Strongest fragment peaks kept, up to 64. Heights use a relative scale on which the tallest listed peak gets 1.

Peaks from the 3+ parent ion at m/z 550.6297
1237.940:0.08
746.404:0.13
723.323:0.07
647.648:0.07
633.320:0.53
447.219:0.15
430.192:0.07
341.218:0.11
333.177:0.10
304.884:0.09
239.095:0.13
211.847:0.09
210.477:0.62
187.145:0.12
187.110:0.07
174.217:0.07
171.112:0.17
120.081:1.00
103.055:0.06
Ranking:
1) IGIADSVFTISVNGEK: probable
Mods: none; Chemical formula: C73H120N18O25; Precursor mass error: +0.0 ppm; Intensity explained: 58%; Bond coverage: 5 of 15; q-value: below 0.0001; Protein match: Acetate kinase (ackA, P37877); Protein positions: 35-50; Species: Bacillus subtilis; Neutral mass: 1648.867 Da; Order not shown by the fragments: I1-G2, I3-T9, S11-V12, G14-K16
Interpreted peaks:
  120.081 immonium F
  171.112 b(2)
  333.177 y(3)
  430.192 y(4)-NH3
  447.219 y(4)
  633.320 y(6)
  746.404 y(7)

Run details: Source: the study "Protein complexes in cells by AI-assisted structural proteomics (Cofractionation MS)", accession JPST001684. The sample material stems from Bacillus subtilis subsp. subtilis str. 168. Experimental condition: strain: 168. Digestion was done with trypsin. MS instrument: Q Exactive.